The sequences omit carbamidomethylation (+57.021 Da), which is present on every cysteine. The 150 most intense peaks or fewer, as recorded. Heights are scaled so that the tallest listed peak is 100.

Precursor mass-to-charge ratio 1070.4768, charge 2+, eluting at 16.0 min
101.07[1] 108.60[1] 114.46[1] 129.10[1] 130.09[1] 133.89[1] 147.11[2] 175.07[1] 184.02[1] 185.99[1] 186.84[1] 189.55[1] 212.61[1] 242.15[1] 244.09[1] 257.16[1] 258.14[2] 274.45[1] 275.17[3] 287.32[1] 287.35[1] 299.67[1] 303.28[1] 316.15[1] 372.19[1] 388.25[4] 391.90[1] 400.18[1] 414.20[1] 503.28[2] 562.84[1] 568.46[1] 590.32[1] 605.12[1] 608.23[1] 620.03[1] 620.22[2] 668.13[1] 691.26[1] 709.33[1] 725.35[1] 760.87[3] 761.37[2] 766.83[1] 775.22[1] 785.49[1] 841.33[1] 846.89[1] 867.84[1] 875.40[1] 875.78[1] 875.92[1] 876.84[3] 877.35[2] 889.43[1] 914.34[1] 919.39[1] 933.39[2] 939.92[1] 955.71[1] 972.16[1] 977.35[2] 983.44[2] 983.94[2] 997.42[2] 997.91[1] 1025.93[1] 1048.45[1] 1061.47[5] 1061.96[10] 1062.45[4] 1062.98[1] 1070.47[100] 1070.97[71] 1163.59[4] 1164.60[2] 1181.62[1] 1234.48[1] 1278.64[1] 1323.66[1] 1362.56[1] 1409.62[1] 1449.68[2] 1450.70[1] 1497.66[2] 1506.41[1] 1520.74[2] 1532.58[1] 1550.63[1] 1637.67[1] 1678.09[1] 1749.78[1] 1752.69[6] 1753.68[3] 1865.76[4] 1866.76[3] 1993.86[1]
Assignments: 147.11 -> y(1), 275.17 -> y(2), 388.25 -> y(3), 503.28 -> y(4), 590.32 -> y(5), 1163.59 -> y(10), 1278.64 -> y(11), 1449.68 -> y(13), 725.35 -> y(13)²⁺, 1520.74 -> y(14), 760.87 -> y(14)²⁺, 846.89 -> y(16)²⁺, 1749.78 -> y(17), 875.40 -> y(17)²⁺, 939.92 -> y(18)²⁺, 983.44 -> y(19)²⁺, 175.07 -> b(2), 620.22 -> b(7), 691.26 -> b(8), 977.35 -> b(11), 1234.48 -> b(13), 1550.63 -> b(16), 1637.67 -> b(17), 1752.69 -> b(18), 876.84 -> b(18)²⁺, 1865.76 -> b(19), 933.39 -> b(19)²⁺, 1993.86 -> b(20), 997.42 -> b(20)²⁺, 129.10 -> y(1)-H2O, 130.09 -> y(1)-NH3, 257.16 -> y(2)-H2O, 258.14 -> y(2)-NH3, 889.43 -> y(8)-NH3, 244.09 -> b(3)-H2O, 867.84 -> b(18)-H2O²⁺, 1061.47 -> p-H2O²⁺, 1061.96 -> p-NH3²⁺, 1070.47 -> p²⁺, 242.15 -> internal LQ, 316.15 -> internal SDL, 101.07 -> imm. Q, 761.37 -> y(14)²⁺ M+1, 877.35 -> b(18)²⁺ M+1, 983.94 -> y(19)²⁺ M+1, 1070.97 -> p²⁺ M+1, 1866.76 -> b(19) M+1
First choice: SSSEGGDAGNDTRNTTSDLQK
Confidence: 0.99
Molecular formula: C81H134N28O40
Calculated mass: 2138.9312 Da
Precursor error: +3.7 ppm
From protein: Hepatoma-derived growth factor-related protein 3 (HDGFL3, Q9Y3E1)
Order not fixed by the main ion series: G6-D7, G9-N10, T12-R13, N14-T16

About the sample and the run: The sample was sourced from Homo sapiens. The digestion used trypsin. Fragmentation: HCD.